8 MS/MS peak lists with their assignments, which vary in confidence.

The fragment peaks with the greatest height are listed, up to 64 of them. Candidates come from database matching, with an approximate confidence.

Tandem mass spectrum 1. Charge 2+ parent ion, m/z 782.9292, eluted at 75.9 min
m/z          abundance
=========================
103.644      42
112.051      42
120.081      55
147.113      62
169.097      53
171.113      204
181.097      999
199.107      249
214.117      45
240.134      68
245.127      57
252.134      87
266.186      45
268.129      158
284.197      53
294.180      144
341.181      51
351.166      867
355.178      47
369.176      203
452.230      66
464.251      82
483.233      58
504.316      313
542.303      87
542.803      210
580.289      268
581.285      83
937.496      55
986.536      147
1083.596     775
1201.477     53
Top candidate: [Acetyl]-GAPTLPPAWQPFLK (0.90)
Modified residues: acetylation on the N-terminus
Fragment annotation: Imm-F (120.081), y1 (147.113), AP internal (169.097), PT-CO internal (171.113), PT-H2O internal (181.097), PT internal (199.107), a3 (240.134), PF internal (245.127), b3 (268.129), a4 (341.181), b4-H2O (351.166), PAW internal (355.178), b4 (369.176), PPAW internal (452.230), b5-H2O (464.251), PAWQ internal (483.233), y4 (504.316), y9(2+) (542.303), PPAWQ internal (580.289), y8 (986.536), y9 (1083.596)

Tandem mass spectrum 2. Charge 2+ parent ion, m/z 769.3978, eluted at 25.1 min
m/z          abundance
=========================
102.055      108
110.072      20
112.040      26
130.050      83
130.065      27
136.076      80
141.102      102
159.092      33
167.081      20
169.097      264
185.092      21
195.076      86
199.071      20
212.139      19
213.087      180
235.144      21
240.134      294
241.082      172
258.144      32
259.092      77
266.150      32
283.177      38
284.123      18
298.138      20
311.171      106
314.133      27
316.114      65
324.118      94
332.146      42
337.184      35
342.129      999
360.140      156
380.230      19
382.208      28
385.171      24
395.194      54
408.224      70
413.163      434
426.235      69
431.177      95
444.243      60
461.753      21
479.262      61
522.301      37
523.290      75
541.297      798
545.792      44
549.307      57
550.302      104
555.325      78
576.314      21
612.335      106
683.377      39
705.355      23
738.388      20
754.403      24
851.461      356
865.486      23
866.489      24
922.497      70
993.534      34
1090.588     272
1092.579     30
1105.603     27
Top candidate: no reliable match

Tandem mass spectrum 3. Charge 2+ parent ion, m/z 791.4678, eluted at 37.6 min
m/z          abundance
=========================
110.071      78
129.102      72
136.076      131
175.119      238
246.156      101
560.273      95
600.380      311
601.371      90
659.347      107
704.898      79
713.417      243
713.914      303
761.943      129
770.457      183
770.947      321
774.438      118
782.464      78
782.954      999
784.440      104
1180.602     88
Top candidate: no reliable match

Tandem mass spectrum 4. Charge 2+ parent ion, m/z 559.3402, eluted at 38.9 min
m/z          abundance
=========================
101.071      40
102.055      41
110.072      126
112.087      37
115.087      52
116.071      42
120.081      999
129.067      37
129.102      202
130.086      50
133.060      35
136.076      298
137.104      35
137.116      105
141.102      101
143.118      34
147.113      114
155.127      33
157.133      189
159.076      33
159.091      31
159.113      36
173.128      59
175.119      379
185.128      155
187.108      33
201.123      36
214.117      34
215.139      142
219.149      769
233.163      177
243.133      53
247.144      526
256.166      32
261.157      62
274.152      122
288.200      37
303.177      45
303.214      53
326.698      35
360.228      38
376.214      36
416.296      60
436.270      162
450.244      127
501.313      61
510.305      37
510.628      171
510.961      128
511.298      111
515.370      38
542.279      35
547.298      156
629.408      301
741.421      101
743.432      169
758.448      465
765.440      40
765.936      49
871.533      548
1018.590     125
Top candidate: VFAAEALLKR (0.50); else something else (0.50)
Fragment annotation: Imm-E (102.055), Imm-R-NH3 (112.087), Imm-F (120.081), AL-CO internal (157.133), y1 (175.119), AL internal (185.128), a2 (219.149), b2 (247.144), y2 (303.214), y3 (416.296), y8(2+) (436.270), y8 (871.533)

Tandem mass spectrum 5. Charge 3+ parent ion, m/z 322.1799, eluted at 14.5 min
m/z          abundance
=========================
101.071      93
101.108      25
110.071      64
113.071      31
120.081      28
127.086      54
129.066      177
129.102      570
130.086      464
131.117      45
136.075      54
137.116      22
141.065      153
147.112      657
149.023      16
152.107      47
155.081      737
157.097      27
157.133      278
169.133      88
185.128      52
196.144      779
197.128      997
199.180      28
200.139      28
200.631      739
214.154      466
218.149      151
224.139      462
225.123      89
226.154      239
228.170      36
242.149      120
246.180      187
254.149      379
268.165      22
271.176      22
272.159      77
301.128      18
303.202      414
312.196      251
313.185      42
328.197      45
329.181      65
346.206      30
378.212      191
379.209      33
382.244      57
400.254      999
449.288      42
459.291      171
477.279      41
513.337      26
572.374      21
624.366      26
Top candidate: unidentified

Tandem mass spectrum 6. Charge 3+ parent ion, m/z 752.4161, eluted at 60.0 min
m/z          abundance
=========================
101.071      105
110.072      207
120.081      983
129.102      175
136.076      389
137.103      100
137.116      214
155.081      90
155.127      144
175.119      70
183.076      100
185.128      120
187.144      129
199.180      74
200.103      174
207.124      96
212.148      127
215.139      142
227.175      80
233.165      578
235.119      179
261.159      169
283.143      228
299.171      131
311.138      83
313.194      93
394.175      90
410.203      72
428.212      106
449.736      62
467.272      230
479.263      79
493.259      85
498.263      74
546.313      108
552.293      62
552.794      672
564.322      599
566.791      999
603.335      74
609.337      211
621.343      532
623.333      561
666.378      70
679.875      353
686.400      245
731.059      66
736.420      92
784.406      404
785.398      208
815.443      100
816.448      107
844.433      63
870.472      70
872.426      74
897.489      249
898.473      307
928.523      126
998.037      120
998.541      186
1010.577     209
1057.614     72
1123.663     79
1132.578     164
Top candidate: not identified

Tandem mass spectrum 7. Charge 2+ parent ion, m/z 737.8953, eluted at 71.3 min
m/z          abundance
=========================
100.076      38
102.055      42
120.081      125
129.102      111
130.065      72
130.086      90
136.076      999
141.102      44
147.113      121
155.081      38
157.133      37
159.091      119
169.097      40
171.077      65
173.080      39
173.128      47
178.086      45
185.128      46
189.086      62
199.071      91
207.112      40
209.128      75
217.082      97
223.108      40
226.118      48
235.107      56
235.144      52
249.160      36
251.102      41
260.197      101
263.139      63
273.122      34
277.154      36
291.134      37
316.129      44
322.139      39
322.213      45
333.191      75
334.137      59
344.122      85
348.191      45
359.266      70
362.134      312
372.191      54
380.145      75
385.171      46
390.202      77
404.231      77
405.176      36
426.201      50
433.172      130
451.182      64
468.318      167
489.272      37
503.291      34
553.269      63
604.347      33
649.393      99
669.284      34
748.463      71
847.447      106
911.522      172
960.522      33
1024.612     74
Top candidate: no reliable match

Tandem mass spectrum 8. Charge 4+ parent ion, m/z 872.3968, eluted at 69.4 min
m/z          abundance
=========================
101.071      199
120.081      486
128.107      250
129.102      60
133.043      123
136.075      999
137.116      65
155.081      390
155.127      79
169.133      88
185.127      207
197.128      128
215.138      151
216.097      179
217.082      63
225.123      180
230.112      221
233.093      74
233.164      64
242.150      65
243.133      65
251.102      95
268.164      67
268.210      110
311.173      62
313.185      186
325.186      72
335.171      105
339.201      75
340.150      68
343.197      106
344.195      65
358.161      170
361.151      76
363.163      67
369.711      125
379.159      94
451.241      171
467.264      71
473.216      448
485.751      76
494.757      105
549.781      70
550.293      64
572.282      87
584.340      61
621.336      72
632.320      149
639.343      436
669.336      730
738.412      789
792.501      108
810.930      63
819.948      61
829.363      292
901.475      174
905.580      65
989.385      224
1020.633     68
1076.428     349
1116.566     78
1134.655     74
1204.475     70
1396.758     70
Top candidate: no peptide assigned

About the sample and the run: Sample from Homo sapiens. Recorded for this sample: strain: HEK293T; material: nuclear extract pull-down; extract: mononucleosome pull-down, in-gel digest; bait: H2AK119ub1 mononucleosome and unmodified H2A mononucleosome mixed. The protease used was trypsin. Spectra were acquired by HCD fragmentation; the instrument was Q Exactive.